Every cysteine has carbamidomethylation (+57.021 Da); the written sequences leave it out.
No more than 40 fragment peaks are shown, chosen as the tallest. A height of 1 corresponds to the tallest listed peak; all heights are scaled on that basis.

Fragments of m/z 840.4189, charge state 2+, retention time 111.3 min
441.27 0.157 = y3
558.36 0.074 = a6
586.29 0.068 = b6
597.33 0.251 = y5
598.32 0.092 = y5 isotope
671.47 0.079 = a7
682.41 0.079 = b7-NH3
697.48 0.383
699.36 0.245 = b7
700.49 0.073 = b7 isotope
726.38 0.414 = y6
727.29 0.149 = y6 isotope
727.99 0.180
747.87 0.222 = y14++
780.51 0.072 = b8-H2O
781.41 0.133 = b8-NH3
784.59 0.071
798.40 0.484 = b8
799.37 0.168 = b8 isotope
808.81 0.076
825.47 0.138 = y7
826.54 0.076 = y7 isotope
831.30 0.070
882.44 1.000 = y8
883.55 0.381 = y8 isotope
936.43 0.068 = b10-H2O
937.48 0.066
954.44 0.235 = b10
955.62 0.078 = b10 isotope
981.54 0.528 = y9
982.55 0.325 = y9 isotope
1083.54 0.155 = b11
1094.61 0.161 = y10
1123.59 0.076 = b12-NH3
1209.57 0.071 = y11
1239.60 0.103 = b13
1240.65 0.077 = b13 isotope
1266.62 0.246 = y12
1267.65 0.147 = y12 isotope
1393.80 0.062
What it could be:
1. NADLGDIVGVEGVM[+15.9949]FK (99%)
Precursor error: -0.2 ppm; Intensity explained: 88%; Measured neutral mass: 1678.823 Da; Order not fixed by the main ion series: N1-A2, D3-L4, G12-V13, M14-K16

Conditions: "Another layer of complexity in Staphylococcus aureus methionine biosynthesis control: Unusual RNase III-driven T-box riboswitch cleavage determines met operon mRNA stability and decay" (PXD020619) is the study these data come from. The sample was prepared from Staphylococcus aureus subsp. aureus str. Newman. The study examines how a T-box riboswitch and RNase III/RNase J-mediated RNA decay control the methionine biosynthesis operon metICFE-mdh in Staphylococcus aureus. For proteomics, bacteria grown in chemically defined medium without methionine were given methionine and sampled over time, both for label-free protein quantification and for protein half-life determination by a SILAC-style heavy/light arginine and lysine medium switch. Conditions of this sample: strain: Newman; material: cells; medium: chemically defined medium without methionine; treatment: methionine addition after methionine deprivation; dose: 10 mM methionine; time: 60 min after methionine addition; method: Orbitrap Elite, label-free. Proteins were subjected to digestion with trypsin. Fragmented by CID. MS2 resolution: low (0.5 m/z tolerance).